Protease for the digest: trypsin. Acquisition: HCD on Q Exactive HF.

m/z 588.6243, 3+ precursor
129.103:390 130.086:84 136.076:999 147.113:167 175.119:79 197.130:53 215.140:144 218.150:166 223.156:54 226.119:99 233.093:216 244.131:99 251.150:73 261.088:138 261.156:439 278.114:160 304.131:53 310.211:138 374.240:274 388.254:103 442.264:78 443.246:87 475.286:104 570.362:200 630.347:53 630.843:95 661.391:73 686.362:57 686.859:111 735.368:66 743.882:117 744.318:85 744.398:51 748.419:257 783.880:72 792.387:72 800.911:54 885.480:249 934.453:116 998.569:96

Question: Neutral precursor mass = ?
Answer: Mass (neutral) 1762.851 Da, computed as (m/z − 1.00728) × 3.

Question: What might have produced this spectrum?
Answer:
- YNNGSTELHSSSVGLAK | confident, 99%

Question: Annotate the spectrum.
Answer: y1-H2O 129.103 | y1-NH3 130.086 | imm. Y 136.076 | y1 147.113 | y2 218.150 | internal LH-CO 223.156 | internal SVG-H2O 226.119 | internal SVG 244.131 | internal LH 251.150 | b2-NH3 261.088 | b2 278.114 | y4 388.254 | y9++ 443.246 | y7 661.391 | y14++ 686.859 | y15-NH3++ 735.368 | y15++ 743.882 | y8 748.419 | y16-NH3++ 792.387 | y16++ 800.911 | y9 885.480 | y10 998.569

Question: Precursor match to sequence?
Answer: theoretical_mz=588.6235; error=+1.4 ppm.

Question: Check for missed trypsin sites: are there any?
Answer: Missed cleavages: none.

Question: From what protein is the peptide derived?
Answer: Phosphorylase b kinase regulatory subunit beta (Phkb, Q7TSH2), residues 219 to 235.

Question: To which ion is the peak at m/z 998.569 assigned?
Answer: The peak at m/z 998.569 comes from y10, that is, the last 10 residues (LHSSSVGLAK), charge 1+.